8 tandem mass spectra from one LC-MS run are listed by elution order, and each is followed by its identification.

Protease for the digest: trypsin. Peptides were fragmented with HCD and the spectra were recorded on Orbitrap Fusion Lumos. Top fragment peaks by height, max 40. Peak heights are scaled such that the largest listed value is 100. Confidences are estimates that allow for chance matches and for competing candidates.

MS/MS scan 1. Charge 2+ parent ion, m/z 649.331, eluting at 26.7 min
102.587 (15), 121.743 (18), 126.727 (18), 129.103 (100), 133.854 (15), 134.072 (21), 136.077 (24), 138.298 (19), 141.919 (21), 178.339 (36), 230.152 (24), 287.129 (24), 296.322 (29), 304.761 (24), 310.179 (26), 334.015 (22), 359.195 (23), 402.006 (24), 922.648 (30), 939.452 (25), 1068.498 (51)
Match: TKEQMQEIYK (prob. 90%)
Matched intensity: 42%; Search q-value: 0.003; Measured neutral mass: 1296.647 Da
Marked peaks: 129.103: y1-H2O, 136.077: immonium Y, 230.152: b2, 310.179: y2, 359.195: b3, 1068.498: y8

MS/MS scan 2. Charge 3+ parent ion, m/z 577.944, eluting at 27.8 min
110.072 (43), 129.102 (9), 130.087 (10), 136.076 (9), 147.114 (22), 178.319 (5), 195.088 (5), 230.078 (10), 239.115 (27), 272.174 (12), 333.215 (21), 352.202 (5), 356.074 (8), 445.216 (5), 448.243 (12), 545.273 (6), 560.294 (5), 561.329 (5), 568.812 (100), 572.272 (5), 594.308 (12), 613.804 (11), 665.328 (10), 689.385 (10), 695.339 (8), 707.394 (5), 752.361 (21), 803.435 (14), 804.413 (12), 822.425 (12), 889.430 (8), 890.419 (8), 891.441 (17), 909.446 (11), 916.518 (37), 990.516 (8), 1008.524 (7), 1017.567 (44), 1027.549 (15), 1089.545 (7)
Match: NDLYHSLHSSSSTQR (prob. 99%)
Matched intensity: 25%; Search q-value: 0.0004; Measured neutral mass: 1730.810 Da
Marked peaks: 110.072: immonium H, 136.076: immonium Y, 230.078: b2, 445.216: y8²⁺, 545.273: y10²⁺, 560.294: y5-H2O, 572.272: precursor-NH3³⁺, 613.804: y11²⁺, 665.328: y6, 695.339: y12²⁺, 752.361: y7, 889.430: y8, 1089.545: y10
Likely interfering peptide: HTLNQIDSVK, 2+, precursor 577.82. Ions: 147.114: y1, 239.115: b2, 333.215: y3, 352.202: b3, 448.243: y4, 561.329: y5, 594.308: b5, 707.394: b6, 803.435: y7, 822.425: b7, 909.446: b8, 916.518: y8, 1008.524: b9, 1017.567: y9

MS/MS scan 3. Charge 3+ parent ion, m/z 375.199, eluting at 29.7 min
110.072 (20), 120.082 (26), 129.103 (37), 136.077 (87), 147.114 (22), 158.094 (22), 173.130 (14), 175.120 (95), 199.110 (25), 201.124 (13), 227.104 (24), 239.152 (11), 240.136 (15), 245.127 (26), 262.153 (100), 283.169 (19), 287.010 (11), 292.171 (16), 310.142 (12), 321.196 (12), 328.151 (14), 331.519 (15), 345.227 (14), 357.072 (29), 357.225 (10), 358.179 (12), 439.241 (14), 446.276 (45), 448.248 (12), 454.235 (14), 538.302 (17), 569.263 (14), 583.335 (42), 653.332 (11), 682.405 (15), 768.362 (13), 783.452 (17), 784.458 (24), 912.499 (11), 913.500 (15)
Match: QKVDDYISR (prob. 95%)
Matched intensity: 50%; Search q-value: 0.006; Measured neutral mass: 1122.575 Da
Marked peaks: 120.082: b2-H2O²⁺, 136.077: immonium Y, 158.094: y1-NH3, 173.130: int. IS-CO, 175.120: y1, 201.124: int. IS, 239.152: b2-H2O, 240.136: b2-NH3, 245.127: y2-NH3, 262.153: y2, 357.225: y3-H2O, 454.235: b4-NH3, 538.302: y4, 569.263: b5-NH3, 653.332: y5, 768.362: y6

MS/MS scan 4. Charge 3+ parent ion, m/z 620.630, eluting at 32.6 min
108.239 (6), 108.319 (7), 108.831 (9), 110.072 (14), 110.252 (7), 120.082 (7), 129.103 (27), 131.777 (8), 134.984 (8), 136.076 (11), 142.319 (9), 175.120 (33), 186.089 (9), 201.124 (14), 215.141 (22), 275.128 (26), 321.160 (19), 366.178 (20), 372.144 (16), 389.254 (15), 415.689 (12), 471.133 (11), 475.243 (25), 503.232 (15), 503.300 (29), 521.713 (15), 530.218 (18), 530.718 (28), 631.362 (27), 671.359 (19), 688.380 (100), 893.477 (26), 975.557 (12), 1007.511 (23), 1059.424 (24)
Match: IDHHPNDDDLGQNTIR (prob. 98%)
Matched intensity: 61%; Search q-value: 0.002; Measured neutral mass: 1858.868 Da
Marked peaks: 110.072: immonium H, 175.120: y1, 186.089: int. GQ, 201.124: a2, 215.141: int. TI, 275.128: int. HH, 366.178: b3, 389.254: y3, 475.243: a4, 503.232: b4, 503.300: y4, 530.218: b9²⁺, 631.362: y5, 671.359: y6-NH3, 688.380: y6, 1059.424: b9

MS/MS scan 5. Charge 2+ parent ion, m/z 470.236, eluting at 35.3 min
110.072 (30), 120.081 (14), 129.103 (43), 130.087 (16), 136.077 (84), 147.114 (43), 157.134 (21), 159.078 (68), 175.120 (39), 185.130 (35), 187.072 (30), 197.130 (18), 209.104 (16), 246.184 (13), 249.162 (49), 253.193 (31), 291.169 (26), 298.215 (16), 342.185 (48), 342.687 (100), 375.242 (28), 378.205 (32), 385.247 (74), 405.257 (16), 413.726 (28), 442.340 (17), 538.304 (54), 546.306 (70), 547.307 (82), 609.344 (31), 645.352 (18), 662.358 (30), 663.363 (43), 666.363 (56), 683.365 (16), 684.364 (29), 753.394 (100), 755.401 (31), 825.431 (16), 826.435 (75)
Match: DASGAYSIR (prob. 99%)
Matched intensity: 31%; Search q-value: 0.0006; Measured neutral mass: 938.457 Da
Marked peaks: 136.077: immonium Y, 159.078: a2, 175.120: y1, 187.072: b2, 375.242: y3, 538.304: y4, 609.344: y5, 666.363: y6, 753.394: y7

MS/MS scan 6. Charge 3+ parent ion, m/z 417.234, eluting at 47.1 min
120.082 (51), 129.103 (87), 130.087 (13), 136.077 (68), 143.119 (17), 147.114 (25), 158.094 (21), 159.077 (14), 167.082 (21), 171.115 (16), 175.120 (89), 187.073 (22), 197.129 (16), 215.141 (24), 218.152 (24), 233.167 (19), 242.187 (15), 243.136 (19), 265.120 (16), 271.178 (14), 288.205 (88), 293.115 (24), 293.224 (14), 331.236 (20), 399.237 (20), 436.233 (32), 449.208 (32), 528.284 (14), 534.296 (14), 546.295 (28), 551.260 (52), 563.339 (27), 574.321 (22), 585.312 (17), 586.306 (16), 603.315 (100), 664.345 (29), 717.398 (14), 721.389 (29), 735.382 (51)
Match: LKYEIGEEIR (prob. 95%)
Matched intensity: 38%; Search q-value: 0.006; Measured neutral mass: 1248.680 Da
Marked peaks: 136.077: immonium Y, 158.094: y1-NH3, 175.120: y1, 242.187: b2, 271.178: y2-NH3, 288.205: y2, 399.237: y3-H2O, 528.284: y4-H2O, 534.296: b4, 546.295: y4, 603.315: y5

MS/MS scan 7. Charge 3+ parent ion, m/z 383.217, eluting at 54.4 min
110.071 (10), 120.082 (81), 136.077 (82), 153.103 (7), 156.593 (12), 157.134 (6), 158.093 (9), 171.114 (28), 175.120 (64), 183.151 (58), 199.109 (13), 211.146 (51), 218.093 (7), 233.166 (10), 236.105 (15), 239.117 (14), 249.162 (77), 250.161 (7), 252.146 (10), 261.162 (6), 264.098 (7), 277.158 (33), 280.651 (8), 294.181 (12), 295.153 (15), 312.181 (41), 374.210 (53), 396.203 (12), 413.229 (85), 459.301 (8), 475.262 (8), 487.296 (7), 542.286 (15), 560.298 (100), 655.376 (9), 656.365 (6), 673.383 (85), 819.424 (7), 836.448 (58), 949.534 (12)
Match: TPLYLFTHR (prob. 99%)
Matched intensity: 89%; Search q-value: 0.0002; Measured neutral mass: 1146.629 Da
Marked peaks: 110.071: immonium H, 120.082: immonium F, 136.077: immonium Y, 156.593: y2²⁺, 158.093: y1-NH3, 171.114: a2, 175.120: y1, 183.151: int. PL-CO, 199.109: b2, 211.146: int. PL, 233.166: int. LF-CO, 239.117: int. TH, 249.162: int. LY-CO, 261.162: int. LF, 277.158: int. LY, 280.651: y4²⁺, 294.181: b3-H2O, 295.153: y2-NH3, 312.181: y2, 374.210: int. PLY, 396.203: y3-NH3, 413.229: y3, 475.262: b4, 487.296: int. PLYL, 542.286: y4-H2O, 560.298: y4, 655.376: y5-H2O, 673.383: y5, 819.424: y6-NH3, 949.534: y7

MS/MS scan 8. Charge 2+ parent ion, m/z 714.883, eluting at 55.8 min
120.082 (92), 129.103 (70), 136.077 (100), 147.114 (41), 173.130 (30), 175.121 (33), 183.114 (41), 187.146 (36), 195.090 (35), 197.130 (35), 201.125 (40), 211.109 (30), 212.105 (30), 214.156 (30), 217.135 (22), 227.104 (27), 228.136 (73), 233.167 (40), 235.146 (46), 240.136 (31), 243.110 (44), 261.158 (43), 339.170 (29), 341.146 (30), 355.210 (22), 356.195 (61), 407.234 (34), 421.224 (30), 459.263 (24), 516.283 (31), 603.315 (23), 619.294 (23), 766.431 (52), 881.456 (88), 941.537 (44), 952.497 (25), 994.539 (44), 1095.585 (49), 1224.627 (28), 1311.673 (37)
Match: FPENPEIEIVNK (prob. 90%)
Matched intensity: 19%; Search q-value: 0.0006; Measured neutral mass: 1427.751 Da
Marked peaks: 120.082: immonium F, 129.103: y1-H2O, 147.114: y1, 217.135: a2, 261.158: y2, 941.537: y8